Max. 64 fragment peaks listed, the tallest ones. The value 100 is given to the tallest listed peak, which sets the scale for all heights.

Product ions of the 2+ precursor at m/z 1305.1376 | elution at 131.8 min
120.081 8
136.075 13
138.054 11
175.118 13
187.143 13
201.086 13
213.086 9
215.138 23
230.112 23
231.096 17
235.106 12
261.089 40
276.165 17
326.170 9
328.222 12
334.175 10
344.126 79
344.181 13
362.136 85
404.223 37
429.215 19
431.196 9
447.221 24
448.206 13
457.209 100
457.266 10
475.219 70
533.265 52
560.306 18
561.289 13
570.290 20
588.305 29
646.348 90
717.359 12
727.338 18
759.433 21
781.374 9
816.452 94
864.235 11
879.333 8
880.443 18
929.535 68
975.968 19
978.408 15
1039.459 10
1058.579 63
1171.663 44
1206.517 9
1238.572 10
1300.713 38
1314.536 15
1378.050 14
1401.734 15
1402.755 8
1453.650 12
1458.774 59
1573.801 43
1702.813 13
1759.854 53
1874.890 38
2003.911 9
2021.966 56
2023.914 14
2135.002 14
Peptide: METIIFDGEDGTELELGILEQTR
Assignment confidence: 99%
Molecular formula: C112H181N27O42S
Precursor error: +1.1 ppm
Matched intensity: 80%
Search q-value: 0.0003
Protein: DUF1292 domain-containing protein (GXM18_20590, A0ABX6JC28)
Position in protein: 1-23
Protein's organism: Blautia producta
Order taken from the database: M1-E2, G8-E9, G11-T12
Interpreted peaks: 175.118 y1+ | 276.165 y2+ | 404.223 y3+ | 533.265 y4+ | 646.348 y5+ | 759.433 y6+ | 816.452 y7+ | 929.535 y8+ | 1058.579 y9+ | 1171.663 y10+ | 1300.713 y11+ | 1458.774 y13+ | 1573.801 y14+ | 1759.854 y16+ | 880.443 y16++ | 1874.890 y17+ | 2021.966 y18+ | 261.089 b2+ | 362.136 b3+ | 475.219 b4+ | 588.305 b5+ | 344.126 b3-H2O+ | 457.209 b4-H2O+ | 570.290 b5-H2O+ | 717.359 b6-H2O+ | 560.306 a5+ | 187.143 int. TI-CO | 213.086 int. ET-H2O | 215.138 int. TI | 230.112 int. QT | 231.096 int. ET | 326.170 int. ETI-H2O | 328.222 int. TII | 344.181 int. ETI | 457.266 int. ETII | 120.081 imm(F)

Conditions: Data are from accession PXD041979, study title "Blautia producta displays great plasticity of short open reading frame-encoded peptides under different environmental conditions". Sample origin: Blautia producta ATCC 27340 = DSM 2950. Recorded for this sample: strain: DSM 2950; genome: CP039126; material: cells; time: exponential phase; medium: YCFA; extract: low-molecular-weight fraction, basic depletion (ACN/TEAB). Digestion protease: trypsin. The method of fragmentation was HCD.